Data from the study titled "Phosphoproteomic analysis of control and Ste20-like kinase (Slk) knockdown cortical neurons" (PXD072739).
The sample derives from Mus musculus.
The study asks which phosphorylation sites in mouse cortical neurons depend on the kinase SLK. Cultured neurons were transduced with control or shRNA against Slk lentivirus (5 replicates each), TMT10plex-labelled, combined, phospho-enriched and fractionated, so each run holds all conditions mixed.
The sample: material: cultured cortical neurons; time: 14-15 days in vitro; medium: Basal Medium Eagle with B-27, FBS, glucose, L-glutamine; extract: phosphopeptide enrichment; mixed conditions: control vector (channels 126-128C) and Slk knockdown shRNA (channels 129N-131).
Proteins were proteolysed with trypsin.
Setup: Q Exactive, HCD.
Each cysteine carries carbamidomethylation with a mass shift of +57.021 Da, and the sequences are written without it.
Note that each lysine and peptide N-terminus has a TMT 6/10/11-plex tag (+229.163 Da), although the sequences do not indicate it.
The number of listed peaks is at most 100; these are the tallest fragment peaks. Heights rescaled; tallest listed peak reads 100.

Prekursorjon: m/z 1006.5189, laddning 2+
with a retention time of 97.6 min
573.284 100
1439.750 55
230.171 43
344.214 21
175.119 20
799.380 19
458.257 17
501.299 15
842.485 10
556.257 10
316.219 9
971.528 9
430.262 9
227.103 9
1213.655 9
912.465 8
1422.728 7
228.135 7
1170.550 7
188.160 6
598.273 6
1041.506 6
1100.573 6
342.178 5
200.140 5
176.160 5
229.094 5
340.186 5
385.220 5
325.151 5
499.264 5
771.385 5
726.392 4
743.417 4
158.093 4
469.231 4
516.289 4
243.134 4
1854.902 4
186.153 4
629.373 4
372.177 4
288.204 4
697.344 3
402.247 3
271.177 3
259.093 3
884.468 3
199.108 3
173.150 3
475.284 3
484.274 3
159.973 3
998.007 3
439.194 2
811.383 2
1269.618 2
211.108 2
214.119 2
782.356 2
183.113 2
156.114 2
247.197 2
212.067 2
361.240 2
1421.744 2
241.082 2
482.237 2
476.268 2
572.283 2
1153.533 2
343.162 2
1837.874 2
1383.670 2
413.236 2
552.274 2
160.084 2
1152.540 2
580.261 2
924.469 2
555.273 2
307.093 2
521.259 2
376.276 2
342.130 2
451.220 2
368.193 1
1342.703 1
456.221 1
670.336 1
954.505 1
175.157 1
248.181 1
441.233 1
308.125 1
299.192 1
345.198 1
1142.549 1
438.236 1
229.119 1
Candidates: {"NNDPELEEVNLNNIR": "confident"}
Modified residues: only the fixed ones; Molecular formula: C81[13C]4H139N24[15N]O31; Calculated mass: 2011.0173 Da; Error: +2.9 ppm; Bonds covered: 14 of 14; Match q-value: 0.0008; Taxon: Mus musculus
Peak assignments:
m/z 175.119: y1
m/z 288.204: y2
m/z 402.247: y3
m/z 516.289: y4
m/z 629.373: y5
m/z 743.417: y6
m/z 842.485: y7
m/z 971.528: y8
m/z 1100.573: y9
m/z 1213.655: y10
m/z 1342.703: y11
m/z 1439.750: y12
m/z 344.214: b1
m/z 458.257: b2
m/z 573.284: b3
m/z 670.336: b4
m/z 799.380: b5
m/z 912.465: b6
m/z 1041.506: b7
m/z 1170.550: b8
m/z 1269.618: b9
m/z 1383.670: b10
m/z 158.093: y1-NH3
m/z 271.177: y2-NH3
m/z 385.220: y3-NH3
m/z 499.264: y4-NH3
m/z 726.392: y6-NH3
m/z 413.236: y7-NH3^2
m/z 954.505: y8-NH3
m/z 1421.744: y12-H2O
m/z 1422.728: y12-NH3
m/z 441.233: b2-NH3
m/z 555.273: b3-H2O
m/z 556.257: b3-NH3
m/z 782.356: b5-NH3
m/z 1152.540: b8-H2O
m/z 1153.533: b8-NH3
m/z 316.219: a1
m/z 430.262: a2
m/z 771.385: a5
m/z 884.468: a6
m/z 1142.549: a8
m/z 998.007: precursor-NH3^2
m/z 199.108: internal PE-CO
m/z 200.140: internal NL-CO
m/z 211.108: internal EV-H2O
m/z 214.119: internal VN
m/z 227.103: internal PE
m/z 228.135: internal NL
m/z 229.094: internal NN
m/z 229.119: internal EV
m/z 241.082: internal EE-H2O
m/z 243.134: internal EL
m/z 259.093: internal EE
m/z 325.151: internal EVN-H2O
m/z 340.186: internal PEL
m/z 342.130: internal DPE
m/z 342.178: internal NLN
m/z 343.162: internal EVN
m/z 372.177: internal ELE
m/z 456.221: internal NLNN
m/z 469.231: internal PELE
m/z 598.273: internal PELEE
m/z 697.344: internal PELEEV
m/z 230.171: whole tag